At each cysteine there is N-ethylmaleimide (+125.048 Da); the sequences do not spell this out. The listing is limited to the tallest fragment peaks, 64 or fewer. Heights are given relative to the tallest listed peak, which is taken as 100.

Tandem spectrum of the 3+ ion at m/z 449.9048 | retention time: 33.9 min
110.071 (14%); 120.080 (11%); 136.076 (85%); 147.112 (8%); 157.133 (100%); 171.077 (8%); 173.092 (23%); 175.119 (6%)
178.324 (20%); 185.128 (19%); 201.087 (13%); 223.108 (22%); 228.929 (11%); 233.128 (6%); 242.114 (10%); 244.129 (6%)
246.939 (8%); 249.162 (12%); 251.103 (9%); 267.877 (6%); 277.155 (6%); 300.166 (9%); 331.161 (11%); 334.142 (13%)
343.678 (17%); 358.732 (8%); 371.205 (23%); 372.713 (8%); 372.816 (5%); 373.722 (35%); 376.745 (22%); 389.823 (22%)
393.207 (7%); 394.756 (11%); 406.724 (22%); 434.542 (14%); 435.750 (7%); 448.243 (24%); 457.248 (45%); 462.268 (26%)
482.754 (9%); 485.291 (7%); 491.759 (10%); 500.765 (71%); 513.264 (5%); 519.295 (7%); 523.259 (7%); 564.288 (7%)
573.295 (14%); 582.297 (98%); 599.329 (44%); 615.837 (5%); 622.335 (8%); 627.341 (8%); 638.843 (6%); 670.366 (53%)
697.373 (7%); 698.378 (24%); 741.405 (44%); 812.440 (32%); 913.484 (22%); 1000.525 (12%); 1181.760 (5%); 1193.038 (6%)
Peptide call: ALYSTAAAHSLSR
Conf.: firm, 99%
Modified residues: none
Calculated mass: 1346.6943 Da
Precursor error: -1.3 ppm
Intensity explained: 70%
Observed mass: 1346.693 Da
Order taken from the database: S10-S12
Ion assignments:
- y_1 +R, 175.119
- y_4 +SLS, 462.268
- y_5 +H, 599.329
- y_5²⁺, 300.166
- y_6 +A, 670.366
- y_7 +A, 741.405
- y_7²⁺, 371.205
- y_8 +A, 812.440
- y_8²⁺, 406.724
- y_9 +T, 913.484
- y_9²⁺, 457.248
- y_10 +S, 1000.525
- y_10²⁺, 500.765
- y_11²⁺ +Y, 582.297
- y_12²⁺ +L, 638.843
- b_2 +AL, 185.128
- y_9-H2O²⁺, 448.243
- y_10-H2O²⁺, 491.759
- y_11-H2O²⁺, 573.295
- a_2, 157.133
- int(TA), 173.092
- int(YS-CO), 223.108
- int(TAA), 244.129
- int(LY-CO), 249.162
- int(YS), 251.103
- int(LY), 277.155
- int(STAA), 331.161
- imm(H), 110.071
- imm(Y), 136.076

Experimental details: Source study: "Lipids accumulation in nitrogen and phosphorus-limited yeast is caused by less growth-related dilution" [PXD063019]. The study covers Yarrowia lipolytica and Rhodotorula toruloides. Sample conditions: strain: IFO0880; material: cells; method: label-free data-dependent acquisition, Orbitrap Fusion Lumos. Proteolysis was carried out with trypsin. Fragmented using HCD.